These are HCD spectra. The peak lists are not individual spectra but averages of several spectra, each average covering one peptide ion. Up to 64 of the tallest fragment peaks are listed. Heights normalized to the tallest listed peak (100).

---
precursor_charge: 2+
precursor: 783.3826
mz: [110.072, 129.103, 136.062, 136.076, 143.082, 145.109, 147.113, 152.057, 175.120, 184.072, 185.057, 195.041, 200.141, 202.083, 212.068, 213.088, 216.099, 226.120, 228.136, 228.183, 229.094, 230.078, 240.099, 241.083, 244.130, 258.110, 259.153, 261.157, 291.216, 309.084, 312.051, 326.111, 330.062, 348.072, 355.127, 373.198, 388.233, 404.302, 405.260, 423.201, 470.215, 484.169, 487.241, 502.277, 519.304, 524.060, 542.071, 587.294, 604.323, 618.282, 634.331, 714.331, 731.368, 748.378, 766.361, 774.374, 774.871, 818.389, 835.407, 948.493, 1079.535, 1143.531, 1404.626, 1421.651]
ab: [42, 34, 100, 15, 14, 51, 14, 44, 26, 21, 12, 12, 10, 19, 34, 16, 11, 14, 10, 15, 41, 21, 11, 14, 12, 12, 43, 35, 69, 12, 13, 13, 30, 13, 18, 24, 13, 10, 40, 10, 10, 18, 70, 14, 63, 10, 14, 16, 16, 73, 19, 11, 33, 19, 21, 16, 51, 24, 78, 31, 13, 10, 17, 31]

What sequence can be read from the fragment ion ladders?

Precursor m/z = 783.3826, charge = 2+, neutral mass = 1564.751 Da.

y fragments, read from the C-terminus, starting with one water and one proton (19.018):
y1 291.216: +272.198 = K(+144.10)
y2 405.260: +114.044 = N
y3 519.304: +114.044 = N
y4 634.331: +115.027 = D
y5 748.378: +114.047 = N
y6 835.407: +87.029 = S
y7 948.493: +113.086 = L/I
y8 1079.535: +131.042 = M
What remains between the final y ion and the whole peptide (MH+)? 486.22 = a gap that this step does not resolve

b ions in order from the N-terminus, measured from a proton (1.007):
b1 259.153: +258.146 = N with the terminal +144.10
b2 373.198: +114.045 = N
b3 487.241: +114.043 = N
b4 618.282: +131.041 = M
b5 731.368: +113.086 = L/I

Matched peptide: [iTRAQ4plex]-NNNMISNDNNK[iTRAQ4plex]. Calculated mass: 1564.751 Da. Telling L from I takes more than these masses.

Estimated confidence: 0.99
Matched peaks: intact tag 145.11, internal SN-H2O 184.07, internal SN 202.08, internal NN 229.09, internal ND 230.08, b1 259.15, y1 291.22, b2 373.20, y2-NH3 388.23, y2 405.26, b3-NH3 470.22, b3 487.24, y3-NH3 502.28, y3 519.30, b4 618.28, y4 634.33, b5 731.37, y5 748.38, precursor-NH3++ 774.87, y6 835.41, y7 948.49, y8 1079.54